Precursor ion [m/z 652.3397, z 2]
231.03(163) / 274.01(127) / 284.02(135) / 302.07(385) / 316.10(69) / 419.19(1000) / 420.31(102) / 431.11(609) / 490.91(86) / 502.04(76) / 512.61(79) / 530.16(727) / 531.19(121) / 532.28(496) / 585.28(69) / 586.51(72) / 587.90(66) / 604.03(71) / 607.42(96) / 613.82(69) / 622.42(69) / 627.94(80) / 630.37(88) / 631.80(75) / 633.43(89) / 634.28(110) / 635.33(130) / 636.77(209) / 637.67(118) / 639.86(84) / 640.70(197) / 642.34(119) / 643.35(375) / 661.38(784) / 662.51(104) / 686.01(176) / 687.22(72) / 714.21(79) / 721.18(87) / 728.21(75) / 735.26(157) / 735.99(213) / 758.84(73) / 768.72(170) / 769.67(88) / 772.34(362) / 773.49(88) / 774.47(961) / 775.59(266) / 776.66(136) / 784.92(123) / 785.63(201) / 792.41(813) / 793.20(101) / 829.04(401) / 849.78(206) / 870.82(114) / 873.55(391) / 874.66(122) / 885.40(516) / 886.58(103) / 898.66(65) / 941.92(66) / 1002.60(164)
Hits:
- DWEVIEIPFR 99%
PTMs: none
Intensity explained: 58%
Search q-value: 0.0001
Protein's organism: Trypanosoma brucei
Precursor neutral mass: 1302.665 Da
Order taken from the database: D1-W2, P8-R10
Peak annotations: 274.01 is a2, 284.02 is b2-18, 302.07 is b2, 419.19 is y3, 420.31 is y3 M+1, 431.11 is b3, 530.16 is b4, 531.19 is b4 M+1, 532.28 is y4, 643.35 is p-18(2+), 661.38 is y5, 662.51 is y5 M+1, 772.34 is b6, 773.49 is b6 M+1, 774.47 is y6, 775.59 is y6 M+1, 873.55 is y7, 874.66 is y7 M+1, 885.40 is b7, 886.58 is b7 M+1, 1002.60 is y8

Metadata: Source species: Trypanosoma brucei brucei TREU927. Reduction (TCEP), alkylation (iodoacetamide), Lys-C and trypsin digestion, Sep-Pak tC18 cleanup; LC-MS/MS on LTQ Orbitrap Elite, 120,000 resolution MS1, ion trap fragmentation. Sample details: strain: TREU927; material: affinity-purified mitoribosomal small subunit assembly intermediate. The proteins were cleaved with trypsin. MS used: LTQ Orbitrap Elite. The fragment scans are low resolution (about ±0.5 m/z).